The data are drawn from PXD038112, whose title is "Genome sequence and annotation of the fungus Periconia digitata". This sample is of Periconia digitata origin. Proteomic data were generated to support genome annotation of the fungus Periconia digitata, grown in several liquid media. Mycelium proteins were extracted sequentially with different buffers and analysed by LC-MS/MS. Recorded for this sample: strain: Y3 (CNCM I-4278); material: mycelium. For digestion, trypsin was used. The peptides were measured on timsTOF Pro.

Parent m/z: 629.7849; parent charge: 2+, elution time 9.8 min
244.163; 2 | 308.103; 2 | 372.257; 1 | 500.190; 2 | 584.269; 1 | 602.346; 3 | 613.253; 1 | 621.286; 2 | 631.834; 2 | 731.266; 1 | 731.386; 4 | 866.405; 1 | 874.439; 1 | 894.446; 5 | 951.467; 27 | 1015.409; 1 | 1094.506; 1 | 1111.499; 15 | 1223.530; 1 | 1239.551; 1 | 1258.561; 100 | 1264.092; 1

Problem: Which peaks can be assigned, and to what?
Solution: y2 +PK at 244.163 | y3 +K at 372.257 | y5 +TE at 602.346 | y6 +E at 731.386 | y7 +Y at 894.446 | y8 +G at 951.467 | y9 +C(cam) at 1111.499 | b2 +FC(cam) at 308.103 | b8 at 1015.409 | parent at 1258.561

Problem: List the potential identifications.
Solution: FC(cam)GYETEKPK
Confidence: 99%